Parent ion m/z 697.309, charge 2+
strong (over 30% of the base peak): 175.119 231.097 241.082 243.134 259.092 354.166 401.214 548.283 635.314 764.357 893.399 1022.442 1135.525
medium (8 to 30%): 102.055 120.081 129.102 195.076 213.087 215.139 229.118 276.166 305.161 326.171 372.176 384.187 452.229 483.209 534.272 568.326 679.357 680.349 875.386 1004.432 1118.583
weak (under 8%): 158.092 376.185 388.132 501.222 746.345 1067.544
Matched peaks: 175.119 is y1, 401.214 is y3, 548.283 is y4, 635.314 is y5, 764.357 is y6, 893.399 is y7, 1022.442 is y8, 1135.525 is y9, 259.092 is b2, 372.176 is b3, 501.222 is b4, 158.092 is y1-NH3, 384.187 is y3-NH3, 746.345 is y6-H2O, 875.386 is y7-H2O, 1004.432 is y8-H2O, 241.082 is b2-H2O, 354.166 is b3-H2O, 483.209 is b4-H2O, 102.055 is a1, 231.097 is a2, 215.139 is internal-EL-CO, 243.134 is internal-EL, 388.132 is internal-EEE, 120.081 is imm. F
Plausible peptides: {"EELEEESFPER": "very high"}
Elemental formula: C59H88N14O25
Calculated monoisotopic mass: 1392.6045 Da
Share of listed intensity explained: 84%
Bonds covered: 8 of 10
Protein match: Thyroid hormone receptor-associated protein 3 (THRAP3, Q9Y2W1)
Stretches of unproven order: P9-E10

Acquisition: Organism of origin: Homo sapiens. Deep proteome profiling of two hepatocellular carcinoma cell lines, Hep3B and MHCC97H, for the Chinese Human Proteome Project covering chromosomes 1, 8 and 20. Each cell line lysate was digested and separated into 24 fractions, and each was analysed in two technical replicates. The experiment used HCD for fragmentation.